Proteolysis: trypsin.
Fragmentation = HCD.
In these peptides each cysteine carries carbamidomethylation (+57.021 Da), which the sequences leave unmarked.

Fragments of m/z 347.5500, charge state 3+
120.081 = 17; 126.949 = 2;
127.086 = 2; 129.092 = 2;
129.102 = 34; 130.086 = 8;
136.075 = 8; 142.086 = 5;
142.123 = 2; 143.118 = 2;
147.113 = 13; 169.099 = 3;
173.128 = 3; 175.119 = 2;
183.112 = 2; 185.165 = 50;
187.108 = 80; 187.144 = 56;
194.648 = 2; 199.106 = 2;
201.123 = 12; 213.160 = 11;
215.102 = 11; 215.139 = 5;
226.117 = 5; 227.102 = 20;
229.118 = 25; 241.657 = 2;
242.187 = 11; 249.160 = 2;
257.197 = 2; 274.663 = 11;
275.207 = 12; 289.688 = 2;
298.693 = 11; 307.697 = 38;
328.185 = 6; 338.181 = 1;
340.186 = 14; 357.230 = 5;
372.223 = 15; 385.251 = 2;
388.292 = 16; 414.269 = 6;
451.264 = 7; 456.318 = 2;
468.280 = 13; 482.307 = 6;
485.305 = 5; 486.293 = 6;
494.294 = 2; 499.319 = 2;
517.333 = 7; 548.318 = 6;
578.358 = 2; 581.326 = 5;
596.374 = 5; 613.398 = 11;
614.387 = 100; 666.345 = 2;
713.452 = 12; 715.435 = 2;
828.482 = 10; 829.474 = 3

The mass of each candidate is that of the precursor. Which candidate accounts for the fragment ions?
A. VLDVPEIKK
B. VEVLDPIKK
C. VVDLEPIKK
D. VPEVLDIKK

Final answer: A, VLDVPEIKK. The matched b and y ions number 12 for A, 8 for B, 6 for C and 4 for D.

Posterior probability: 99%
Interpreted peaks:
mz,ion
129.102,y1-H2O
130.086,y1-NH3
147.113,y1
185.165,a2
187.108,internal DV-CO
194.648,y3++
199.106,internal PE-CO
201.123,internal LD-CO
213.160,b2
215.102,internal DV
227.102,internal PE
229.118,internal LD
242.187,internal IK
257.197,y2-H2O
275.207,y2
298.693,y5-H2O++
307.697,y5++
328.185,b3
340.186,internal PEI
357.230,y6++
388.292,y3
468.280,internal PEIK
499.319,y4-H2O
517.333,y4
596.374,y5-H2O
614.387,y5
713.452,y6
828.482,y7